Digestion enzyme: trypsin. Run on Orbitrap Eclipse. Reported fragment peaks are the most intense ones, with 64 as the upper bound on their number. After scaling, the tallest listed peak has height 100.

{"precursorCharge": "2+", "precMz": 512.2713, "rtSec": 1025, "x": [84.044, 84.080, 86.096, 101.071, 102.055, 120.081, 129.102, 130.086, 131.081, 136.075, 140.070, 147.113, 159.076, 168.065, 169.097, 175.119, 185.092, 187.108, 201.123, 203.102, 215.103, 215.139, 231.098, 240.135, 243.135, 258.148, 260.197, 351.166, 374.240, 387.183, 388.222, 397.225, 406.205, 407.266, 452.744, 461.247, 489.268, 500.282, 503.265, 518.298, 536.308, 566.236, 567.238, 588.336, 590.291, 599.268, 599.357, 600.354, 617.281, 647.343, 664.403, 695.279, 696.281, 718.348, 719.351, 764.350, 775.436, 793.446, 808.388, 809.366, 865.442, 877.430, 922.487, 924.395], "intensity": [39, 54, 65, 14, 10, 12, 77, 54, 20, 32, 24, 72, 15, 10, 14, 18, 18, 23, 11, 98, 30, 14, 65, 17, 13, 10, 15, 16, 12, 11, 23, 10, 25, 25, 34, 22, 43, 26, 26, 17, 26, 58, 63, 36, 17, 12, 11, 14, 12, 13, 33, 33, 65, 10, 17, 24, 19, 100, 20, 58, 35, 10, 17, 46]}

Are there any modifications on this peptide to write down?
No, there is none to report.

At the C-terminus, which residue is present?
Lysine, K.

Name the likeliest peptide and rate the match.
TEEKEFLK
Match confidence: secure, 99%

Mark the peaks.
imm E-H2O 84.044, imm K-NH3 84.080, imm L/I 86.096, imm E 102.055, imm F 120.081, y1-H2O 129.102, y1-NH3 130.086, y1 147.113, a2 203.102, b2 231.098, y2 260.197, y6-H2O++ 388.222, y6++ 397.225, y3 407.266, y7-H2O++ 452.744, precursor-H2O++ 503.265, y4-H2O 518.298, y4 536.308, b5-H2O 599.268, b5 617.281, y5 664.403, b6 764.350, y6-H2O 775.436, y6 793.446, b7 877.430, y7 922.487
Likely interfering peptide: TRLEVSQQEANTR, charge 3, m/z 511.27; its peaks: y1 175.119, y4 461.247, b4 500.282, y5 590.291, y6 718.348